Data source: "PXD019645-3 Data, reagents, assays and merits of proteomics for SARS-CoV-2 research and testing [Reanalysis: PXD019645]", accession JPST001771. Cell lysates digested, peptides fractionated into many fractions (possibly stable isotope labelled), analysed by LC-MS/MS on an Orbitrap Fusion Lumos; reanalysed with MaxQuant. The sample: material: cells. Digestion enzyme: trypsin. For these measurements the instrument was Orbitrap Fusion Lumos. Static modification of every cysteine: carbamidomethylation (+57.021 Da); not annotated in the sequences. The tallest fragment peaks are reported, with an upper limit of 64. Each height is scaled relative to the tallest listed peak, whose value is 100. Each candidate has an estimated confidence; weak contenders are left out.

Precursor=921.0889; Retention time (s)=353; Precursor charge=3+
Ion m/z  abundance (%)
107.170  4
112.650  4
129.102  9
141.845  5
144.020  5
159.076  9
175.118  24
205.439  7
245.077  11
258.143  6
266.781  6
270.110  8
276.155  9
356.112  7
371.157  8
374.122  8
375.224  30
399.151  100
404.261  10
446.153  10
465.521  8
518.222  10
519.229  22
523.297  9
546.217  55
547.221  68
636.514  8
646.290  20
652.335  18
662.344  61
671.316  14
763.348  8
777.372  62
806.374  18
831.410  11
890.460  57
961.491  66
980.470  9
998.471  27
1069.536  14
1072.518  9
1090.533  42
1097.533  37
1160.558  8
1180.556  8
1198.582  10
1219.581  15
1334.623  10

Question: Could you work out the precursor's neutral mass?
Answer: 2760.245 Da [(m/z − 1.00728) × 3].

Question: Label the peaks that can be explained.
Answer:
y1 +R 175.12
y3 +TK 404.26
y5 +EE 662.34
y6 +D 777.37
y7 +L 890.46
y8 +A 961.49
y9 +E 1090.53
y10 +E 1219.58
y11 +D 1334.62
b2 +AS 159.08
b7 671.32
b10 +PET 998.47
b11 +V 1097.53
b12 +T 1198.58
y9-H2O 1072.52
b12-H2O 1180.56
a11 1069.54
int DE 245.08
int TNDD 446.15

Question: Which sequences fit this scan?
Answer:
1) ASNGNARPETVTNDDEEALDEETKR [near certain]

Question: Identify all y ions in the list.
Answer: y1, y3, y5, y6, y7, y8, y9, y10 and y11.